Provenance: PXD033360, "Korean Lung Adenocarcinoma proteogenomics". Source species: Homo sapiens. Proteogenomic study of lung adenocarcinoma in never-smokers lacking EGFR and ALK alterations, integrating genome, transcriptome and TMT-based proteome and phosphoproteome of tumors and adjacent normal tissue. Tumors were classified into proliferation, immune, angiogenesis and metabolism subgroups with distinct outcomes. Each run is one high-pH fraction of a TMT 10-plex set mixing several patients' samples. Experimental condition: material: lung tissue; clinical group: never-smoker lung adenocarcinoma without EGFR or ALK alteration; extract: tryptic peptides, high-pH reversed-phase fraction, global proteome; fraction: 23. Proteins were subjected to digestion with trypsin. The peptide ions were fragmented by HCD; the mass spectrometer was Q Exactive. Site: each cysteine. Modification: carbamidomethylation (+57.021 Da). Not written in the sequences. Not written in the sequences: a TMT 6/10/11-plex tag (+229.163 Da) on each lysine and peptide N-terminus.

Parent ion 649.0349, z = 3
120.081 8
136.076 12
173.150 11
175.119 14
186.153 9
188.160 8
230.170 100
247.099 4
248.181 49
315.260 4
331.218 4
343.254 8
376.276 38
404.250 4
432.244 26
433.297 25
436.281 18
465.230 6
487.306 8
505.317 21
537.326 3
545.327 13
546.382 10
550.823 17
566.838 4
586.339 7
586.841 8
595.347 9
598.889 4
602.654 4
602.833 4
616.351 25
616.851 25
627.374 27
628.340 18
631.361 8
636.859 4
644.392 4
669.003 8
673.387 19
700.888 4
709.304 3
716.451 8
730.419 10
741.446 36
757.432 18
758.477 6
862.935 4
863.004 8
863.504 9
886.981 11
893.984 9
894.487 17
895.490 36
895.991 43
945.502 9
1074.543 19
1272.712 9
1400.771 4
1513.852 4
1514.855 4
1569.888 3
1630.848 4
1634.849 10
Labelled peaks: 230.170 is tag ion; 331.218 is y3++; 376.276 is y1; 404.250 is a1; 432.244 is b1; 436.281 is y5++; 487.306 is y2-H2O; 505.317 is y2; 545.327 is b2; 628.340 is y9-NH3++; 636.859 is y9++; 644.392 is y3-NH3; 673.387 is b3; 700.888 is y10++; 741.446 is y4-NH3; 757.432 is y11++; 758.477 is y4; 945.502 is b6; 1074.543 is b7; 1272.712 is y9; 1400.771 is y10; 1513.852 is y11; 1514.855 is y11 13C
Best hit: W[+15.9949]LQGSQELPREK
Confidence in the match: 90%
Other possibilities: none close
Elemental formula: C81[13C]8H143N21[15N]2O25
Mass error: -0.3 ppm
Explained intensity: 44%
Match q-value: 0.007